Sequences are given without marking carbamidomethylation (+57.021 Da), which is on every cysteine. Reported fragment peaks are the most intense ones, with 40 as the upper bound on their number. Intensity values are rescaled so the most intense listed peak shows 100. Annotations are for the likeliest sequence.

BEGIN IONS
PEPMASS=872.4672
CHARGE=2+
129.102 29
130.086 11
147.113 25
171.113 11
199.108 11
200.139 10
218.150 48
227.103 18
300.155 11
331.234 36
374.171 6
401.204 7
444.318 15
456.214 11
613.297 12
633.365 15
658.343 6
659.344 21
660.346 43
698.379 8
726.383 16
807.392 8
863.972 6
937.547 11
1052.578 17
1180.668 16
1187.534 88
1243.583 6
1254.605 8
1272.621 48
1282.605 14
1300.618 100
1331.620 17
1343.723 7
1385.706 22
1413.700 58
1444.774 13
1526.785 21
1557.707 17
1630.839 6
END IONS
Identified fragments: 129.102 is y1-H2O, 130.086 is y1-NH3, 147.113 is y1, 171.113 is b2, 200.139 is y2-H2O, 218.150 is y2, 300.155 is b3, 331.234 is y3, 401.204 is b4, 444.318 is y4, 807.392 is b7, 937.547 is y8, 1052.578 is y9, 1180.668 is y10, 1187.534 is b10, 1272.621 is a11, 1282.605 is b11-H2O, 1300.618 is b11, 1343.723 is y11, 1385.706 is a12, 1413.700 is b12, 1444.774 is y12, 1526.785 is b13, 1630.839 is y14
Candidate: LGETYKDHENIIIAK
Reliability: 99%
Modifications: none | Formula: C78H126N20O25 | Mass error: -0.3 ppm | Protein match: Protein disulfide-isomerase (P4hb, P09103) | Residues: 412-426 | Residues the ladder does not order: H8-N10

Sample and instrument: Sample from Mus musculus. The sample: strain: NOD; material: pancreatic islets. Peptides were produced with trypsin as the protease. The mass spectrometer was timsTOF. These are deconvoluted peaks, so an ion of higher charge, the precursor included, can appear at its 1+ m/z.